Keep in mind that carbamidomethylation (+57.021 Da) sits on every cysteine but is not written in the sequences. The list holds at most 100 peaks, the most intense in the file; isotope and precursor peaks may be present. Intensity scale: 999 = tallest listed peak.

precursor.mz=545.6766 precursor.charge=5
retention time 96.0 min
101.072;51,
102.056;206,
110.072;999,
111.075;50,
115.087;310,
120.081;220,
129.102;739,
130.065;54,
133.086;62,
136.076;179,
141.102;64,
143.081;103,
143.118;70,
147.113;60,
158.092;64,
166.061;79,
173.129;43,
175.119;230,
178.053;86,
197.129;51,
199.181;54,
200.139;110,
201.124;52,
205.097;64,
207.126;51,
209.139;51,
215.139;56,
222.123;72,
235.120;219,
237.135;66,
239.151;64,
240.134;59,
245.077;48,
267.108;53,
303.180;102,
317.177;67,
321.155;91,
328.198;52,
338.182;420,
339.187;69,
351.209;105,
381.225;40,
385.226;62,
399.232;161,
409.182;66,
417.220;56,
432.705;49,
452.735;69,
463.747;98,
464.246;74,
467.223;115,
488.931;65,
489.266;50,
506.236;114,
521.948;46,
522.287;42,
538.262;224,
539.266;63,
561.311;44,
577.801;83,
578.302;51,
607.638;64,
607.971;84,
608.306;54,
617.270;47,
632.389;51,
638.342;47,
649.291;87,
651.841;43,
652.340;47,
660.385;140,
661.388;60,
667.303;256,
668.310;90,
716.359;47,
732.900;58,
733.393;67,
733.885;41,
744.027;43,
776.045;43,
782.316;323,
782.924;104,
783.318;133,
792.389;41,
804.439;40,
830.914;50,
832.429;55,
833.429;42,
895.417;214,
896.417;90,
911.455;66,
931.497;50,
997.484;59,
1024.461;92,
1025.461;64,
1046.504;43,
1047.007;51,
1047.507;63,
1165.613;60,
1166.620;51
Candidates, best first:
#1 AAKQPHVGDYRQLVHELDEAEYR	99%
Mods: none | Elemental formula: C119H182N36O38 | Calculated mass: 2723.3416 Da | Precursor error: +1.8 ppm | Intensity explained: 63% | Source protein: Proteasome activator complex subunit 1 (PSME1, Q06323) | Location: 188-210 | Species: Homo sapiens
Explained peaks: imm Q 101.072 | imm E 102.056 | imm H 110.072 | imm H isotope 111.075 | a2 115.087 | imm Y 136.076 | b2 143.081 | y1-17 158.092 | y1 175.119 | internal-AK 200.139 | internal-PH-28 207.126 | internal-HV-28 209.139 | internal-PH 235.120 | internal-HV 237.135 | b5-17(2+) 240.134 | internal-DE 245.077 | internal-HE 267.108 | b6(2+) 317.177 | y2-17 321.155 | internal-AKQ 328.198 | y2 338.182 | y2 isotope 339.187 | b4-18 381.225 | b4 399.232 | internal-HVGD 409.182 | b9(2+) 452.735 | y3 467.223 | b13(3+) 488.931 | b13(3+) isotope 489.266 | internal-PHVGD 506.236 | b14(3+) 521.948 | b14(3+) isotope 522.287 | y4 538.262 | y4 isotope 539.266 | internal-YRQL 561.311 | y14(3+) 607.638 | y14(3+) isotope 607.971 | y14(3+) 2nd isotope 608.306 | y5-18 649.291 | y5 667.303 | y5 isotope 668.310 | b13(2+) 732.900 | y19(3+) 776.045 | y6 782.316 | y6 isotope 783.318 | y7 895.417 | y7 isotope 896.417 | y8 1024.461 | y8 isotope 1025.461 | y17(2+) 1046.504 | y17(2+) isotope 1047.007 | y17(2+) 2nd isotope 1047.507

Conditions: The sample material stems from Homo sapiens. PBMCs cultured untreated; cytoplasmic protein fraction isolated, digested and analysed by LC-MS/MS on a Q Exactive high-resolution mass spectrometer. Experimental condition: material: peripheral blood mononuclear cells; treatment: untreated control; extract: cytoplasmic proteins; method: LC-MS/MS, Q Exactive. Digestion enzyme: trypsin. Precursor fragmentation: HCD.